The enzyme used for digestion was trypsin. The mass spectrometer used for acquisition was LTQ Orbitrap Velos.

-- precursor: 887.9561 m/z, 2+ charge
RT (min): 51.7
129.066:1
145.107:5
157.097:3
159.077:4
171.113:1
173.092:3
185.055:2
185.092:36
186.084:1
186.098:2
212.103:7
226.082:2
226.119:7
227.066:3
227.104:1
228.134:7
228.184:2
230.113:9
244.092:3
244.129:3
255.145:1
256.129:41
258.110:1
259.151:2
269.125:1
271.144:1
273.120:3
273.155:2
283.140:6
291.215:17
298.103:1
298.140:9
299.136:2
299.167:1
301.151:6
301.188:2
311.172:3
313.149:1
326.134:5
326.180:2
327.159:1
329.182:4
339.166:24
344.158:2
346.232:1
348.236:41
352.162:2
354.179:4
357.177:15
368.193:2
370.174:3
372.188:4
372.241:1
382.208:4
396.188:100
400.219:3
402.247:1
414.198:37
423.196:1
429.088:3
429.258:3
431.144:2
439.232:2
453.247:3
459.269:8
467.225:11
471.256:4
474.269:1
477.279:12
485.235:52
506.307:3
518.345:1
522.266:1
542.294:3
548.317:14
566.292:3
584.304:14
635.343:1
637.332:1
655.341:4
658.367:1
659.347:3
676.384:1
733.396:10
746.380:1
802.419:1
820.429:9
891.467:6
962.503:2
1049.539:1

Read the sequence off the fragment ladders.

The precursor at m/z 887.9561, charge 2+, has a neutral mass of 1773.898 Da.

In the y series, reading runs from the C-terminus and begins at water plus a proton (19.018):
y1 291.215: +272.197 = K(+144.10)
y2 348.236: +57.021 = G
y3 477.279: +129.043 = E
y4 548.317: +71.038 = A
y6 733.396: +185.079 = perhaps A + N, or G + Q (order unknown)
y7 820.429: +87.033 = S
y8 891.467: +71.038 = A
y9 962.503: +71.036 = A
y10 1049.539: +87.036 = S
Delta mass, final y ion to intact peptide (MH+): 725.37 = unidentified residues

b ladder, read from the N-terminal end, beginning with a proton (1.007):
b2 185.092: +184.085 = perhaps P + S (order unknown)
b3 256.129: +71.037 = A
b4 357.177: +101.048 = T
b5 414.198: +57.021 = G
b6 485.235: +71.037 = A
b7 584.304: +99.069 = V
b8 655.341: +71.037 = A

Across the two ladders, b 655.341 to the complement of y 1049.539: 71.03 = A

Reading, N- to C-terminus: [184.085 Da]ATGAVAASAAS[185.079 Da]AEGK[+144.1021] (unresolved stretches are given as masses).

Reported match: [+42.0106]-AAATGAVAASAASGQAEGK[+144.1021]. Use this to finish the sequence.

184.085 = [+42.0106]-AA (calculated 184.085)
185.079 = GQ (calculated 185.080)
Total: 1773.898 Da calculated, 1773.898 Da from the precursor.

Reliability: 99%
Identified fragments: 291.215 y1, 348.236 y2, 477.279 y3, 548.317 y4, 733.396 y6, 820.429 y7, 891.467 y8, 962.503 y9, 1049.539 y10, 185.092 b2, 256.129 b3, 357.177 b4, 414.198 b5, 485.235 b6, 584.304 b7, 655.341 b8, 459.269 y3-H2O, 658.367 y5-H2O, 659.347 y5-NH3, 802.419 y7-H2O, 339.166 b4-H2O, 396.188 b5-H2O, 467.225 b6-H2O, 566.292 b7-H2O, 637.332 b8-H2O, 157.097 a2, 228.134 a3, 329.182 a4, 129.066 internal-GA, 159.077 internal-TG, 171.113 internal-AV, 173.092 internal-AT, 212.103 internal-ATG-H2O, 226.119 internal-AAT-H2O, 230.113 internal-ATG, 244.129 internal-AAT, 258.110 internal-AEG, 273.120 internal-SGQ, 301.151 internal-AATG, 344.158 internal-ASGQ